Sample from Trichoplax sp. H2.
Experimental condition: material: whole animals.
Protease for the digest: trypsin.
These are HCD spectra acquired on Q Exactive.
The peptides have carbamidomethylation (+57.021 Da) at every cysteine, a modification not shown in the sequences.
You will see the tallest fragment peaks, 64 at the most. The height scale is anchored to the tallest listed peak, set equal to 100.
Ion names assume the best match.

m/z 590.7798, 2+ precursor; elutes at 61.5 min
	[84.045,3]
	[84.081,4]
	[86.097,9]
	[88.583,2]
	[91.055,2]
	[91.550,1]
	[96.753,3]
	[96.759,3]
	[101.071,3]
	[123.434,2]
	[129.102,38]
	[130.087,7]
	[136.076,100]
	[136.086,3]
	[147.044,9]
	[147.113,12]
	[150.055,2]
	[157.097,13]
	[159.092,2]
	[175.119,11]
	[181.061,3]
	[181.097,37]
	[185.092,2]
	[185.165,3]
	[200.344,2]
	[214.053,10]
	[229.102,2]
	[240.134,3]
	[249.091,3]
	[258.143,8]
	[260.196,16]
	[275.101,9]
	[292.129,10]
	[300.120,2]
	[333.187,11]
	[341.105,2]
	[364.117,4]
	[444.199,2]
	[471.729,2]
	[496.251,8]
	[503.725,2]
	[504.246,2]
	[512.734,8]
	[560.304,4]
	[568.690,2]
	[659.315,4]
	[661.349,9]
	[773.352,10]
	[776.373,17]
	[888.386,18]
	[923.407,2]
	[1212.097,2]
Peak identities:
147.11	y1 +K
260.20	y2 +L
560.30	y6
661.35	y7 +T
776.37	y8 +D
923.41	y9 +M[+15.9949]
512.73	y10^2 +T
157.10	b2 +GV
258.14	b3 +T
130.09	y1-NH3
503.73	y10-H2O^2
240.13	b3-H2O
129.10	a2
364.12	int(TM[+15.9949]D)
84.08	Imm-K-NH3
86.10	Imm-L/I
Candidate: GVTM[+15.9949]DTGGADLK
Conf.: 99%
Lower-ranked matches: n/a
Elemental formula: C47H81N13O20S
Bond coverage: 7 of 11
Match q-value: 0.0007
Order not shown by the fragments: G1-V2, G7-D10